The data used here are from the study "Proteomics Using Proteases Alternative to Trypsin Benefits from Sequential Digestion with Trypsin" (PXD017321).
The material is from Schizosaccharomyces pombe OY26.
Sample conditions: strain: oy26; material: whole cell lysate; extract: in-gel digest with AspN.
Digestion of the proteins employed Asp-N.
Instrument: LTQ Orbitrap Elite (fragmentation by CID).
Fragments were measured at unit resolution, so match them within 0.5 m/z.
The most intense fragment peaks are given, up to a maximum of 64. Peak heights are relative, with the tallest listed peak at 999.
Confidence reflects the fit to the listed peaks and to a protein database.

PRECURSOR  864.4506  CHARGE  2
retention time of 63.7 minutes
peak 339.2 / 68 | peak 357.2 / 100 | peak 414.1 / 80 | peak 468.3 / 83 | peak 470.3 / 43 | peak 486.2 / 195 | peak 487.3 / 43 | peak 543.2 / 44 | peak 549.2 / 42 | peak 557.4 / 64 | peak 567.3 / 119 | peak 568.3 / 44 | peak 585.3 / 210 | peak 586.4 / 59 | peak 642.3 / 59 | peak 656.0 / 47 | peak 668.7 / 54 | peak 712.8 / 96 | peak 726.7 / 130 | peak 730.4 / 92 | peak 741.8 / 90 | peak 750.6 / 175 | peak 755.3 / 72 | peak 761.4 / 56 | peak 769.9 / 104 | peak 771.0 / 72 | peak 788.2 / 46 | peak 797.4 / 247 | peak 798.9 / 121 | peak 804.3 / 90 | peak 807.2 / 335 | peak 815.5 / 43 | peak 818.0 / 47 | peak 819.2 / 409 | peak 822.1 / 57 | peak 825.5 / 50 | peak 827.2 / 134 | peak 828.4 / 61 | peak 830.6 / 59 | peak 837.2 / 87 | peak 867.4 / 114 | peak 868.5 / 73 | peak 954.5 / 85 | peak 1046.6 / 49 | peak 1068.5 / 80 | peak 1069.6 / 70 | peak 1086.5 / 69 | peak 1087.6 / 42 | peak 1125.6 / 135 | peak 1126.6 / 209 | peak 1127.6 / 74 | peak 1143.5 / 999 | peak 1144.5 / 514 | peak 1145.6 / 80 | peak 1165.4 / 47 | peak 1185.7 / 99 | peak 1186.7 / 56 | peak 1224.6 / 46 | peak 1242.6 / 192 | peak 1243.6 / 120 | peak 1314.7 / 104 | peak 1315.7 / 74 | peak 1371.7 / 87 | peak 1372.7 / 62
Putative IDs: {"DIKEVPYKIVEHSNG": "almost certain, 99%"}
Precursor error: -1.4 ppm | Backbone bonds with an ion: 11 of 14 | Source protein: Iron-sulfur cluster biogenesis chaperone, mitochondrial (ssc1, P22774) | Protein's organism: Schizosaccharomyces pombe | Neutral mass: 1726.887 Da
Explained peaks:
  414.1 y4
  543.2 y5
  642.3 y6
  755.3 y7
  1046.6 y9
  1143.5 y10
  1242.6 y11
  1371.7 y12
  750.6 y13^2
  807.2 y14^2
  357.2 b3
  486.2 b4
  585.3 b5
  1086.5 b9
  1185.7 b10
  1314.7 b11
  769.9 b13^2
  1125.6 y10-H2O
  1126.6 y10-NH3
  1224.6 y11-H2O
  339.2 b3-H2O
  468.3 b4-H2O
  567.3 b5-H2O
  1068.5 b9-H2O
  557.4 a5
  487.3 b4 M+1
  586.4 b5 M+1
  1087.6 b9 M+1
  1127.6 y10-NH3 M+1
  1144.5 y10 M+1
  1186.7 b10 M+1
  1243.6 y11 M+1
  1315.7 b11 M+1
  1372.7 y12 M+1